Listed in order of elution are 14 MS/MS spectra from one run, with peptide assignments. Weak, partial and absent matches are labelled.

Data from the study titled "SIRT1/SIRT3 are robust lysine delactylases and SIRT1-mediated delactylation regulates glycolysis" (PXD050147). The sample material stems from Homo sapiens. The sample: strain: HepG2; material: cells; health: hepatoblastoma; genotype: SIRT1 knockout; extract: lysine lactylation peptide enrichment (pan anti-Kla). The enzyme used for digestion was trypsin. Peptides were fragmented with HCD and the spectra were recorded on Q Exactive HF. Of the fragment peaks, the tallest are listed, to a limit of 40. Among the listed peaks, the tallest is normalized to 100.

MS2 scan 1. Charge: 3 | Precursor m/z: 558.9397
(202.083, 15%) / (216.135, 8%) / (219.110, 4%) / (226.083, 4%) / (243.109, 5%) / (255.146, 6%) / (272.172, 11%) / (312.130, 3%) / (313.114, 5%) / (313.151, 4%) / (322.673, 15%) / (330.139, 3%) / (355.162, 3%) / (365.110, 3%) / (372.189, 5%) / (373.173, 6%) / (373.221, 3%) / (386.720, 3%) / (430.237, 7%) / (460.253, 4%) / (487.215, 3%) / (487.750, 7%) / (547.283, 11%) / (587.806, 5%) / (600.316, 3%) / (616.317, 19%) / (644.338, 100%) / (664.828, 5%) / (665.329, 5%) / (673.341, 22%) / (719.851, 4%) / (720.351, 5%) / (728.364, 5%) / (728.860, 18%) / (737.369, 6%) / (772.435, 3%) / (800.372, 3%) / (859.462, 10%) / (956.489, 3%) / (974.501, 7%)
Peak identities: 272.172 y2 +PR, 373.221 y3 +T, 460.253 y4 +S, 547.283 y5 +S, 644.338 y6 +P, 322.673 y6++, 772.435 y7 +K, 386.720 y7++, 859.462 y8 +S, 430.237 y8++, 974.501 y9 +D, 487.750 y9++, 587.806 y10++ +K[Lactyl], 616.317 y11++ +G, 673.341 y12++ +N, 737.369 y13++ +Q, 202.083 b2 +SN, 330.139 b3 +Q, 255.146 y2-NH3, 956.489 y9-H2O, 664.828 y12-NH3++, 728.364 y13-H2O++, 728.860 y13-NH3++, 312.130 b3-H2O, 313.114 b3-NH3, 216.135 internal SK, 243.109 internal NQ, 372.189 internal NGK[Lactyl], 373.173 internal GK[Lactyl]D, 487.215 internal NGK[Lactyl]D, 665.329 y12-NH3++ 13C
Matches:
* SNQNGK[Lactyl]DSKPSSTPR (more likely than not)

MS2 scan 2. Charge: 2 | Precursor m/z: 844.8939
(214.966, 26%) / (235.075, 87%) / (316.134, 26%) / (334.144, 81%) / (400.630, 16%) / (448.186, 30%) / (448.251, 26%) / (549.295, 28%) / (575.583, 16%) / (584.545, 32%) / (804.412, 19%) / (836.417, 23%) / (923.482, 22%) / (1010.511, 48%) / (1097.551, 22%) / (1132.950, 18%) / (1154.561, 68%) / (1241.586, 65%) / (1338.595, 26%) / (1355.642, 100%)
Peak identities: 448.251 y4, 549.295 y5 +T, 923.482 y8 +SSK[Lactyl], 1010.511 y9 +S, 1097.551 y10 +S, 1154.561 y11 +G, 1241.586 y12 +S, 1355.642 y13 +N, 235.075 b2 +M[Oxidation]S, 334.144 b3 +V, 448.186 b4 +N, 1338.595 y13-NH3, 316.134 b3-H2O
Matches:
* M[Oxidation]SVNSGSSSSK[Lactyl]TSSVR (highly likely)
Protein's organism: Homo sapiens

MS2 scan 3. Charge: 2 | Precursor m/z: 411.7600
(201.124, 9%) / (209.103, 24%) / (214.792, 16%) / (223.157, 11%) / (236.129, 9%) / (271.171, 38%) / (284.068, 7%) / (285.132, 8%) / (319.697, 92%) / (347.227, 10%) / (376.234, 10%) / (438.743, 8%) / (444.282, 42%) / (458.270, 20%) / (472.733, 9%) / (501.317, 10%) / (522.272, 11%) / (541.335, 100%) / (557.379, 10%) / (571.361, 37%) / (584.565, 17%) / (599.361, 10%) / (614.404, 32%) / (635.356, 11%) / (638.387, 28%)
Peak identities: 347.227 y2 +KK[Lactyl], 444.282 y3 +P, 541.335 y4 +P, 271.171 y4++, 638.387 y5 +P, 319.697 y5++, 201.124 y1-H2O
Matches:
* LAPPPKK[Lactyl] (about even)
* LAPPPK[Lactyl]K (about even)
Protein's organism: Homo sapiens

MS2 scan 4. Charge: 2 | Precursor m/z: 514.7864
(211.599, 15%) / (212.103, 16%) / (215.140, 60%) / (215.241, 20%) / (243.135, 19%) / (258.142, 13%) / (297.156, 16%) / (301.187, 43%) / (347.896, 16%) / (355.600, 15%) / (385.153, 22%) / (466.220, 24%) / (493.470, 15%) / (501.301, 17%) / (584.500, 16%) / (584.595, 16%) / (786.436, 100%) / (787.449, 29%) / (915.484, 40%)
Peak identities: 301.187 y3 +GPK, 501.301 y4 +K[Lactyl], 786.436 y7 +GDL, 915.484 y8 +E, 243.135 b2 +LE, 215.140 a2
Matches:
* LEGDLK[Lactyl]GPK (less likely)
* IEGDLK[Lactyl]GPK (less likely)

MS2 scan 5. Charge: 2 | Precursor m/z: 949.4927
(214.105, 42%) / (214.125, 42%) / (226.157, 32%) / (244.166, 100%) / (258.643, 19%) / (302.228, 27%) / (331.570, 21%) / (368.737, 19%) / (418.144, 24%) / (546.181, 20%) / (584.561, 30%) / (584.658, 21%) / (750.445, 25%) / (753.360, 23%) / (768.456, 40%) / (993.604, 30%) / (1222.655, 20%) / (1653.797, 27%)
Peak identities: 244.166 y2 +PK, 768.456 y6, 993.604 y8 +PK, 1653.797 b15, 750.445 internal PKPNK[Lactyl]L
Matches:
* NSSDSAIDNPKPNK[Lactyl]LPK isolated at M+1 (about even)

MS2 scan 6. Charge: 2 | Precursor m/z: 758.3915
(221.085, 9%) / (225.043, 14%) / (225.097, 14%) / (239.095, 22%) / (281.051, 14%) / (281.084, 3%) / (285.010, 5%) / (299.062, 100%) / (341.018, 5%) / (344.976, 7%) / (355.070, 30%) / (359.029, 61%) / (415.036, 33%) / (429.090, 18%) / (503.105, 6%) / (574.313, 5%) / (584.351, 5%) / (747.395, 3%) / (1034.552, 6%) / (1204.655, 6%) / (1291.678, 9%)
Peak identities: 747.395 y7, 1034.552 y9 +SK[Lactyl], 574.313 y10++ +L, 1204.655 y11 +G, 1291.678 y12 +S, 225.097 b2 +SH
Matches:
* SHSGLSK[Lactyl]GSVLSER (less likely)

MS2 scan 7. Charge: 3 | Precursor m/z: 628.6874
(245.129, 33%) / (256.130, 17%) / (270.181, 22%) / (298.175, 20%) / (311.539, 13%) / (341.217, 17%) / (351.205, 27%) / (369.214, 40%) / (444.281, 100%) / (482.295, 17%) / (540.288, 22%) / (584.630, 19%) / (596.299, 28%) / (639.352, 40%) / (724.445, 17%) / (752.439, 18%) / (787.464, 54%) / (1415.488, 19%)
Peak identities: 444.281 y3 +PK[Lactyl]K, 787.464 y6 +PFV, 540.288 b5, 639.352 b6 +V, 752.439 b7 +I, 724.445 a7, 245.129 internal PF, 270.181 internal PK[Lactyl]-CO, 298.175 internal PK[Lactyl]
Matches:
* ARPNTVISQEPFVPK[Lactyl]K isolated at M+1 (less likely)

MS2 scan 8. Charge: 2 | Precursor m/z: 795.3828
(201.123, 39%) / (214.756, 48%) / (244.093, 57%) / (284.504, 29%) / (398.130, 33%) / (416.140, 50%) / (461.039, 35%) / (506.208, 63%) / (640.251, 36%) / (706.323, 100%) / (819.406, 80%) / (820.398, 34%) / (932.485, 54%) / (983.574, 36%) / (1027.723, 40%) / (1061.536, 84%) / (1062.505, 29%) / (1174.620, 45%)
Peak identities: 506.208 y4, 706.323 y5 +K[Lactyl], 819.406 y6 +I, 932.485 y7 +L, 1061.536 y8 +E, 1174.620 y9 +L, 416.140 b4, 398.130 b4-H2O, 640.251 b6-H2O, 244.093 internal DQ
Matches:
* GDDQLELIK[Lactyl]DDEK (more likely than not)

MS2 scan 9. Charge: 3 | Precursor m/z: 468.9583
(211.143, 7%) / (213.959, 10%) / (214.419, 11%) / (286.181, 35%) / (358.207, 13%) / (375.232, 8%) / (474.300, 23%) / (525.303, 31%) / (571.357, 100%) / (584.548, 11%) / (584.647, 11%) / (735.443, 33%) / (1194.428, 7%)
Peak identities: 375.232 y2 +K[Lactyl]R, 474.300 y3 +V, 571.357 y4 +P, 286.181 y4++, 525.303 b5, 735.443 b7 +PL, 358.207 y2-NH3, 211.143 internal LP
Matches:
* KGPELPLVPVK[Lactyl]R (about even)

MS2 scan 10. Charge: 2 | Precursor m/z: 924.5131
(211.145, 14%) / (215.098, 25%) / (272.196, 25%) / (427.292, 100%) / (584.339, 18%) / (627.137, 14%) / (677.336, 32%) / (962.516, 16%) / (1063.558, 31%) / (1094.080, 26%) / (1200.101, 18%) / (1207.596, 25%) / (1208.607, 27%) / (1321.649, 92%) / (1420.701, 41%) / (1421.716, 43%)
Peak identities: 677.336 y6, 962.516 y9 +TAI, 1063.558 y10 +T, 1207.596 y12 +GS, 1321.649 y13 +N, 1420.701 y14 +V, 427.292 b3 +LLK[Lactyl], 1208.607 y12 13C, 1421.716 y14 13C
Matches:
* LLK[Lactyl]VNGSTTAIC[Carbamidomethyl]ATGLR isolated at M+1 (about even)

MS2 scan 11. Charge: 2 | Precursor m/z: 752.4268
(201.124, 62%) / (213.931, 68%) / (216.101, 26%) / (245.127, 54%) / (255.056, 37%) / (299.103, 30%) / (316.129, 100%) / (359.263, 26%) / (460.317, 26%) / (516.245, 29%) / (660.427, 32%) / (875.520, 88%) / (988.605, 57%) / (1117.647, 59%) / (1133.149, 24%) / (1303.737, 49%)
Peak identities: 359.263 y3 +VLK, 460.317 y4 +T, 660.427 y5 +K[Lactyl], 875.520 y7 +SQ, 988.605 y8 +I, 1117.647 y9 +E, 1303.737 y10 +W, 201.124 b2 +TV, 516.245 b4 +WE, 316.129 internal WE
Matches:
* TVWEISQK[Lactyl]TVLK (more likely than not)

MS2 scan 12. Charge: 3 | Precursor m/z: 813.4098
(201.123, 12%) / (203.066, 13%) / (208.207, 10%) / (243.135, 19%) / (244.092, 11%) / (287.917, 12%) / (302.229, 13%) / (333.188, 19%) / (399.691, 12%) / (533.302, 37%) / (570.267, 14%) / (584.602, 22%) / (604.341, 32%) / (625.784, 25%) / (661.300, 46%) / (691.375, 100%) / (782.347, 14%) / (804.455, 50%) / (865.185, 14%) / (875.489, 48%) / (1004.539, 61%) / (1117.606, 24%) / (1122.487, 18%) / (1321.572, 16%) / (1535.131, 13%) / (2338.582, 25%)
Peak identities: 333.188 y3 +GTR, 533.302 y5 +SL, 604.341 y6 +A, 691.375 y7 +S, 804.455 y8 +L, 875.489 y9 +A, 1004.539 y10 +E, 1117.606 y11 +L, 1122.487 b9, 625.784 b10++ +Q, 1321.572 b11 +A, 661.300 b11++, 201.123 internal LS, 203.066 internal SD, 243.135 internal LE, 244.092 internal DQ
Matches:
* KVEK[Lactyl]DTM[Oxidation]SDQALEALSASLGTR (less likely)
* K[Lactyl]VEKDTM[Oxidation]SDQALEALSASLGTR (less likely)

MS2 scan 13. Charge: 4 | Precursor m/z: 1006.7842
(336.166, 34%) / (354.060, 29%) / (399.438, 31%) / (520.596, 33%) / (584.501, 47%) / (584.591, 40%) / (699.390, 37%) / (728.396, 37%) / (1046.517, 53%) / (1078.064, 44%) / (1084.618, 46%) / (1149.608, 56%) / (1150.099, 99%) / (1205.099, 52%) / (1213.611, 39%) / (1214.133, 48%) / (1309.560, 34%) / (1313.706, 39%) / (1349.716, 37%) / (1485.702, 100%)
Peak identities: 1046.517 y11, 1485.702 y16, 1078.064 y22++, 1150.099 y24++ +GS, 1214.133 y25++ +Q, 1349.716 y27++ +AK[Lactyl], 336.166 b3 +TPH, 1084.618 b11, 699.390 b14++ +NQA, 1149.608 b22++, 1205.099 y25-H2O++, 728.396 b7-H2O
Matches:
* TPHPVLTPVAANQAK[Lactyl]QGSLIN[Deamidated]SLKPSGPTPASGQLSSGDK (less likely)

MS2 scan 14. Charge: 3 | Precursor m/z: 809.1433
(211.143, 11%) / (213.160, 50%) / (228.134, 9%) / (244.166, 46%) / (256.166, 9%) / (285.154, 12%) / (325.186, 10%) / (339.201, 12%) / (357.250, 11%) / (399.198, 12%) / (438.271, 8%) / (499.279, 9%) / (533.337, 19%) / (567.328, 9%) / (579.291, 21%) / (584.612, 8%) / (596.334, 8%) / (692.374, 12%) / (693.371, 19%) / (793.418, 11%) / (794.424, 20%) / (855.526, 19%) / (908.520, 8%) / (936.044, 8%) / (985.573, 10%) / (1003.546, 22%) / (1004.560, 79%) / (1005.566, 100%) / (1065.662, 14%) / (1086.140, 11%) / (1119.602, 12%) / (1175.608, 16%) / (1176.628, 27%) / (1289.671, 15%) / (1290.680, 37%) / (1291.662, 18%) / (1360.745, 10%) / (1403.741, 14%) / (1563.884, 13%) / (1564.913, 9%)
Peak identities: 244.166 y2 +PK, 357.250 y3 +L, 855.526 y7, 1065.662 y9 +PL, 533.337 y9++, 1563.884 y14, 936.044 y17++ +AVH, 985.573 y18++ +V, 256.166 b3 +GVV, 1360.745 b14, 325.186 b4-H2O, 438.271 b5-H2O
Matches:
* GVVSLVAVHPSTVNPLGK[Lactyl]QLLPK (less likely)